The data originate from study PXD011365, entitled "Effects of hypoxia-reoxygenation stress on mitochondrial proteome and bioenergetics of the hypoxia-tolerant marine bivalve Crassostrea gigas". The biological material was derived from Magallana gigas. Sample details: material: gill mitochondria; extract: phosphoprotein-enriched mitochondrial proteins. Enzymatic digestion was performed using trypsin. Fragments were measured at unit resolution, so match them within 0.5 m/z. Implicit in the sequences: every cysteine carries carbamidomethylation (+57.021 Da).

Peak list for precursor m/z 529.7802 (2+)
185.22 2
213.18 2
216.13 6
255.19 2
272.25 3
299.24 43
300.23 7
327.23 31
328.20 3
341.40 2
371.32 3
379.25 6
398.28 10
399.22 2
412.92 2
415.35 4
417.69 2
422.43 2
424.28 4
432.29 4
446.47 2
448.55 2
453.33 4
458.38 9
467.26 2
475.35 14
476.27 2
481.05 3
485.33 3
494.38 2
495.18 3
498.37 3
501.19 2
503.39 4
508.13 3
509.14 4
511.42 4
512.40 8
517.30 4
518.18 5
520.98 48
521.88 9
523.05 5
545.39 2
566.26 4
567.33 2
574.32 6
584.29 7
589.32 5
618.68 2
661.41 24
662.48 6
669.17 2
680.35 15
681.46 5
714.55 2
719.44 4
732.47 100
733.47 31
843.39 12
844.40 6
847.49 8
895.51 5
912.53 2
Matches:
* YYASVSLQK (0.99)
Modifications: none; Formula: C49H75N11O15; Precursor mass error: +1.4 ppm; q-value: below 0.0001; Precursor neutral mass: 1057.546 Da; Residues whose order the peaks leave open: S6-Q8
Annotation:
a2: 299.24
b2: 327.23
y3-NH3: 371.32
b3: 398.28
b3 M+1: 399.22
y4-NH3: 458.38
b4-H2O: 467.26
y4: 475.35
y4 M+1: 476.27
b4: 485.33
parent-H2O(2+): 520.98
b5-H2O: 566.26
y5: 574.32
b5: 584.29
y6: 661.41
y6 M+1: 662.48
y7: 732.47
y7 M+1: 733.47
b8: 912.53